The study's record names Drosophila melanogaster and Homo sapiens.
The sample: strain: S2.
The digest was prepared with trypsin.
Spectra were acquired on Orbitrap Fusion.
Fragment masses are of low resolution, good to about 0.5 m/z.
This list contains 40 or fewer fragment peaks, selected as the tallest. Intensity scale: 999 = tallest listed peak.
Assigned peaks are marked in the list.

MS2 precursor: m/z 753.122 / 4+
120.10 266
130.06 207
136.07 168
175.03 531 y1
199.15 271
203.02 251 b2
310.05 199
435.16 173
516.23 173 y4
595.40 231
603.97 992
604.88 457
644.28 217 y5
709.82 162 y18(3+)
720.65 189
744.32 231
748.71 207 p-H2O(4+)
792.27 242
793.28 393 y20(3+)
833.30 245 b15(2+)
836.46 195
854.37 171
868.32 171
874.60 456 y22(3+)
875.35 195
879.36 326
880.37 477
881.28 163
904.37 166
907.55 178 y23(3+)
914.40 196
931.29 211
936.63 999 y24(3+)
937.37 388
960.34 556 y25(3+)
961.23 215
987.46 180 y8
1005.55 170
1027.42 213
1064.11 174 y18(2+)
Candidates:
1. MASVDELHGHLESMQDELETLKDLLR	0.99
Elemental formula: C127H209N35O45S2
Monoisotopic mass: 3008.4583 Da
Share of listed intensity explained: 41%
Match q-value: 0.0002
Protein: Heat shock factor protein (Hsf, P22813)
Residues: 578-603
Protein's organism: Drosophila melanogaster
Neutral mass: 3008.459 Da
Residues the ladder does not order: D5-E6, L7-H8, G9-Q15, D16-L18, E19-L21, D23-L25